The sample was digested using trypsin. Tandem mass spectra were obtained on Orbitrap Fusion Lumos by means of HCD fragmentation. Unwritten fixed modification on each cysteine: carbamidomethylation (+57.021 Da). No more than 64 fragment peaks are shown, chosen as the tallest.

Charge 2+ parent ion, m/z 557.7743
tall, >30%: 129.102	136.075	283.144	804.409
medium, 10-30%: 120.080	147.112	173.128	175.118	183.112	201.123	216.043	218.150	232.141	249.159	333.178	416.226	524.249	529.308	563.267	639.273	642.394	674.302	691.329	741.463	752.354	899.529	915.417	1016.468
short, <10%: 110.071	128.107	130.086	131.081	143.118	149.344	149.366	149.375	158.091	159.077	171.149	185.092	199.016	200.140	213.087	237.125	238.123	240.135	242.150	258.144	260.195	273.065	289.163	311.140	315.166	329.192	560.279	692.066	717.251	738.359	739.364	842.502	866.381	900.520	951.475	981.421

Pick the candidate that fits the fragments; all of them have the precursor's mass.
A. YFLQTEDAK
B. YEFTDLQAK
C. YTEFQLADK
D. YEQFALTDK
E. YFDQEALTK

Answer: A
Compare the matched b and y ions: 8 for A, 3 for B, 3 for C, 4 for D and 4 for E.

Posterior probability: 99%
Fragment ions:
Imm-Y: 136.08
a(2): 283.14
y(1)-H2O: 129.10
y(7): 804.41
Imm-F: 120.08
y(5): 563.27
y(1): 147.11
y(2): 218.15
y(6): 691.33
y(3): 333.18
y(2)-NH3: 201.12
y(6)-NH3: 674.30
b(2): 311.14
y(2)-H2O: 200.14
y(1)-NH3: 130.09
y(8): 951.48
y(3)-H2O: 315.17